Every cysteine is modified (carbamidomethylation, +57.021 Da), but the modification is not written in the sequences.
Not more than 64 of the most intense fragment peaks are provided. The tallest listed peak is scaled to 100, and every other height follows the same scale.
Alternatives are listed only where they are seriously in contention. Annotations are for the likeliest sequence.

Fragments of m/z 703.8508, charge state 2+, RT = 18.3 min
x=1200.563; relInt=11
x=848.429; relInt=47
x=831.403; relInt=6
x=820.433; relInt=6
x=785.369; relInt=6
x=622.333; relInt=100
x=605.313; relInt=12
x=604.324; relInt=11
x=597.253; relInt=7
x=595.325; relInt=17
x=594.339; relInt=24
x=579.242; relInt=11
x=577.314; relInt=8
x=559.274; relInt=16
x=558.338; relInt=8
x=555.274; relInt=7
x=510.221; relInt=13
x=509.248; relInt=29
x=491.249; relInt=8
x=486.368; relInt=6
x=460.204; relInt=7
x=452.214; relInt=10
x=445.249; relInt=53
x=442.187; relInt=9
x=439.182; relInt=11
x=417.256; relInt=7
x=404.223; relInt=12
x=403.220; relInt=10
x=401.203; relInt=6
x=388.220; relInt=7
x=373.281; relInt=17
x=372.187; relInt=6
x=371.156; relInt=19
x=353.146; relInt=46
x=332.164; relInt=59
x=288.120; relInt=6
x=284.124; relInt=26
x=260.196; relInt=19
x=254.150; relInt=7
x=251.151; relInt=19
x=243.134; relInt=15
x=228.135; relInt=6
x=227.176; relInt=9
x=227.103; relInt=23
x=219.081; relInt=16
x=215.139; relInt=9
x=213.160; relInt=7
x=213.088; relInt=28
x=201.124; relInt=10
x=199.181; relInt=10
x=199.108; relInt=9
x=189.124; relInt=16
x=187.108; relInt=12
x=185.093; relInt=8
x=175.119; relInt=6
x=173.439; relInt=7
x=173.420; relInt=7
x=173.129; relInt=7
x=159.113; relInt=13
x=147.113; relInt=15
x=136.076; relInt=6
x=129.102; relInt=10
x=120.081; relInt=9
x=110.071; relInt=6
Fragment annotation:
189.12	y2 +VA
559.27	y6
785.37	y8 +PE
251.15	b2 +LH
509.25	b5 +SGN
622.33	b6 +I
848.43	b8 +PE
604.32	b6-H2O
831.40	b8-NH3
1200.56	b12-H2O
594.34	a6
820.43	a8
284.12	internal PDA
371.16	internal PDAS
372.19	internal SGNI
439.18	internal PEPD
510.22	internal PEPDA
597.25	internal PEPDAS
110.07	immonium H
Suggested sequence: LHSGNIPEPDASVA [0.85]
Chemical formula: C60H95N17O22
Monoisotopic mass: 1405.6838 Da
Mass error: +2.3 ppm
Intensity explained: 39%
Bond coverage: 5 of 13
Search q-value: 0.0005
Measured neutral mass: 1405.687 Da
Peptide ends: one end was not made by the enzyme
Order not fixed by the main ion series: L1-H2, S3-N5, P7-E8, P9-S12, V13-A14

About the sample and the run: The analysed material came from Arabidopsis thaliana. Sample details: strain: T87 cell line; material: cultured cells; genotype: stably expressing 3xFLAG-10xHis-NRPE1 and GFP; extract: anti-FLAG affinity purified Pol V complex; medium: JPL3 medium. Proteolytic enzyme: trypsin. Peptides were fragmented with HCD and the spectra were recorded on Q Exactive.